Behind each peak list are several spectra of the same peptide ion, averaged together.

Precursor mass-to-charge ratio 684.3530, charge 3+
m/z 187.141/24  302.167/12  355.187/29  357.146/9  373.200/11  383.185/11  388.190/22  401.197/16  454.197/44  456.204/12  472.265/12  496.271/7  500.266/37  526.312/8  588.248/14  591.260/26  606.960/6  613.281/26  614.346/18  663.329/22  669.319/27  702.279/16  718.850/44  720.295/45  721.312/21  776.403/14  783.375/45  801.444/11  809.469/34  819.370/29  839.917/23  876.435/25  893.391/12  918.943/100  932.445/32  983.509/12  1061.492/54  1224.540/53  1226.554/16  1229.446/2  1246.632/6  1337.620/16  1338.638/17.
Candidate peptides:
1) TLSALEVLYELVEHPHSN (0.99)
Formula: C92H143N23O30
Bonds covered: 14 of 17
Stretches of unproven order: T1-L2, H16-N18
Peaks accounted for: 918.943 y16(2+), 1061.492 y9, 1224.540 y10, 783.375 y13(2+), 720.295 y6, 454.197 y4, 718.850 y12(2+), 809.469 b8-H2O, 932.445 y8, 355.187 b4-H2O, 819.370 y7, 669.319 y11(2+), 591.260 y5, 187.141 a2, 839.917 y14(2+), 1338.638 y11 isotope, 401.197 internal SALE, 702.279 y6-H2O, 1337.620 y11, 302.167 b3, 373.200 b4, 357.146 y3

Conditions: The sample under study is from Zea mays. Spectra were acquired by CID fragmentation.